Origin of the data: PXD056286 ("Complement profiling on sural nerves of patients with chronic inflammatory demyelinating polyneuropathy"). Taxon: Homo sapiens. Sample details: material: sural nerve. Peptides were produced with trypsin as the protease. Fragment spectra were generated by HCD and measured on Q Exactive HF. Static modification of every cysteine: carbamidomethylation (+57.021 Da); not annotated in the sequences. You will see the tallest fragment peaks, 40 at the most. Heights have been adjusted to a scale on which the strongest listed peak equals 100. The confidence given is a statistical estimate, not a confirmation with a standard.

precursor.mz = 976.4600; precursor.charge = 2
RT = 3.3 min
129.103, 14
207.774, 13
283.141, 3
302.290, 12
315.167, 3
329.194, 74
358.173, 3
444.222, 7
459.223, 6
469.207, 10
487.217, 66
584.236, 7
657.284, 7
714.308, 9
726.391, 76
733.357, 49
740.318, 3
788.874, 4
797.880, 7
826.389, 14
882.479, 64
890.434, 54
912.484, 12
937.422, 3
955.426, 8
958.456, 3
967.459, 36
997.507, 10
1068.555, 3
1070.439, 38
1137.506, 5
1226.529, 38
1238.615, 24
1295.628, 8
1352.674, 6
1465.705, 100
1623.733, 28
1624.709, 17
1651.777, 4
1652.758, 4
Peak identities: y3 = 329.194; y4 = 444.222; y7 = 726.391; y9 = 882.479; y10 = 997.507; y11 = 1068.555; y13 = 1238.615; y14 = 1295.628; y15 = 1352.674; y16 = 1465.705; y16(2+) = 733.357; y17(2+) = 797.880; y18 = 1651.777; y18(2+) = 826.389; y19(2+) = 890.434; b4 = 358.173; b5 = 487.217; b7 = 657.284; b8 = 714.308; b12 = 1070.439; b14 = 1226.529; b18 = 1623.733; y17-H2O(2+) = 788.874; b3-H2O = 283.141; b5-H2O = 469.207; a5 = 459.223; p-H2O(2+) = 967.459; internal KGE = 315.167
Suggested sequence: GDKGEP(ox)GGP(ox)GADGVPGKDGPR
Posterior probability: 0.75
Could also be: something unlisted, probability 0.25
Measured neutral mass: 1950.905 Da